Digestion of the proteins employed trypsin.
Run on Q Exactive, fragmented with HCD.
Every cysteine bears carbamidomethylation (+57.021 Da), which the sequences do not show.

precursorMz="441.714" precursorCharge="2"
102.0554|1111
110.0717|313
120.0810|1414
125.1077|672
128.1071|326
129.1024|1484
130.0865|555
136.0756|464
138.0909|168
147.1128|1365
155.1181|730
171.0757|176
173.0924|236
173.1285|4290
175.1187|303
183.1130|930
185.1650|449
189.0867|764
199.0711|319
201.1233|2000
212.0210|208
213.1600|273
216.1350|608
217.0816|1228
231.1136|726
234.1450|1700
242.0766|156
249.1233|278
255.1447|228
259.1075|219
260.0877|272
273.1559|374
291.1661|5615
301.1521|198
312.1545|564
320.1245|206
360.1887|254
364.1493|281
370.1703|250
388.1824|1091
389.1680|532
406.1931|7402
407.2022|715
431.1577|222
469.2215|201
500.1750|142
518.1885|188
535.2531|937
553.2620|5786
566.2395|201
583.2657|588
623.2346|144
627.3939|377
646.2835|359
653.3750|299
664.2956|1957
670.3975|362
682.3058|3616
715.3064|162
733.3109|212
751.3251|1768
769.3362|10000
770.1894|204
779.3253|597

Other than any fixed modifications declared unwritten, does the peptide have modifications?
Yes. What should be reported: deamidation on N5.

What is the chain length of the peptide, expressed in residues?
Number of residues: 8.

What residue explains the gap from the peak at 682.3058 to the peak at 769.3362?
The spacing of 87.0304 matches serine (S), whose residue mass is 87.0320.

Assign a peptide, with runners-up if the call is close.
#1 LSEFN(deam)GSK [strong, 95%]

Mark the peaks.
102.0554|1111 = imm(E)
110.0717|313 = unassigned
120.0810|1414 = imm(F)
125.1077|672 = unassigned
128.1071|326 = unassigned
129.1024|1484 = y1-H2O
130.0865|555 = y1-NH3
136.0756|464 = unassigned
138.0909|168 = unassigned
147.1128|1365 = y1
155.1181|730 = unassigned
171.0757|176 = unassigned
173.0924|236 = unassigned
173.1285|4290 = a2
175.1187|303 = unassigned
183.1130|930 = b2-H2O
185.1650|449 = unassigned
189.0867|764 = int(SE-CO)
199.0711|319 = int(SE-H2O)
201.1233|2000 = b2
212.0210|208 = unassigned
213.1600|273 = unassigned
216.1350|608 = y2-H2O
217.0816|1228 = int(SE)
231.1136|726 = unassigned
234.1450|1700 = y2
242.0766|156 = int(N(deam)GS-H2O)
249.1233|278 = unassigned
255.1447|228 = unassigned
259.1075|219 = unassigned
260.0877|272 = int(N(deam)GS)
273.1559|374 = y3-H2O
291.1661|5615 = y3
301.1521|198 = unassigned
312.1545|564 = b3-H2O
320.1245|206 = int(FN(deam)G)
360.1887|254 = unassigned
364.1493|281 = int(SEF)
370.1703|250 = unassigned
388.1824|1091 = y4-H2O
389.1680|532 = y4-NH3
406.1931|7402 = y4
407.2022|715 = unassigned
431.1577|222 = unassigned
469.2215|201 = unassigned
500.1750|142 = unassigned
518.1885|188 = unassigned
535.2531|937 = y5-H2O
553.2620|5786 = y5
566.2395|201 = unassigned
583.2657|588 = unassigned
623.2346|144 = unassigned
627.3939|377 = unassigned
646.2835|359 = unassigned
653.3750|299 = unassigned
664.2956|1957 = y6-H2O
670.3975|362 = unassigned
682.3058|3616 = y6
715.3064|162 = unassigned
733.3109|212 = unassigned
751.3251|1768 = y7-H2O
769.3362|10000 = y7
770.1894|204 = unassigned
779.3253|597 = unassigned

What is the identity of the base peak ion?
m/z 769.3362 is identified as y7, representing the last 7 residues (SEFNGSK), charge 1+.